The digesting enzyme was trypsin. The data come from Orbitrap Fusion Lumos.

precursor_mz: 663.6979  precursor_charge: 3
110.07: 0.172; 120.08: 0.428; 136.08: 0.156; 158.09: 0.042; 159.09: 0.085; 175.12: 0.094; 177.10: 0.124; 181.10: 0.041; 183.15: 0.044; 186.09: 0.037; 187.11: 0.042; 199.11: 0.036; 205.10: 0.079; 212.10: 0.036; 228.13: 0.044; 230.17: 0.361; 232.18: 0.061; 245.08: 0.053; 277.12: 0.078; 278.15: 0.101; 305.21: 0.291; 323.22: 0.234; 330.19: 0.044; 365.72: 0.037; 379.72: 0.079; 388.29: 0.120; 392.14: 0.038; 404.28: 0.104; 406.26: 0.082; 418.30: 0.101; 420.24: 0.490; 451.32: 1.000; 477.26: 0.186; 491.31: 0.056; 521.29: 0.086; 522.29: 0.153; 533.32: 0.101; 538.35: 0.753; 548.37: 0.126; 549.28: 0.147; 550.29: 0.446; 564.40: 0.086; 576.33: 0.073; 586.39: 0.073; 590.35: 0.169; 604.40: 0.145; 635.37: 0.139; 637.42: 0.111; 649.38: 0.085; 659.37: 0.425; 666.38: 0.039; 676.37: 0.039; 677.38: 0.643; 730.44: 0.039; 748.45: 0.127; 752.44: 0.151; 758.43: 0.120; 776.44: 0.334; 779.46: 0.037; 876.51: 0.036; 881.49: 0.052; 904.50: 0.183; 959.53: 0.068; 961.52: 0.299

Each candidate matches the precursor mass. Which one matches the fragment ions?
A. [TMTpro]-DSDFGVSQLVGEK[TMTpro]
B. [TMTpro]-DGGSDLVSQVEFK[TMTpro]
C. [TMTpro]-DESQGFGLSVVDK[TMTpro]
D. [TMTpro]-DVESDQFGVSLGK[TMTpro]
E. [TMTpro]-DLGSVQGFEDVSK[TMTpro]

Answer E: [TMTpro]-DLGSVQGFEDVSK[TMTpro].

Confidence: high
Ion assignments:
- 451.32: y1
- 538.35: y2
- 677.38: b4
- 420.24: b1
- 120.08: imm(F)
- 659.37: b4-H2O
- 776.44: b5
- 961.52: b7
- 305.21: tag ion
- 904.50: b6
- 590.35: b3
- 752.44: y4
- 748.45: a5
- 177.10: int(GF-CO)
- 758.43: b5-H2O
- 637.42: y3
- 533.32: b2
- 649.38: a4
- 205.10: int(GF)
- 277.12: int(FE)
- 245.08: int(ED)
- 881.49: y5
- 228.13: int(VQ)
- 158.09: int(QG-CO)
- 187.11: int(SV)
- 392.14: int(FED)
- 186.09: int(QG)
- 876.51: a6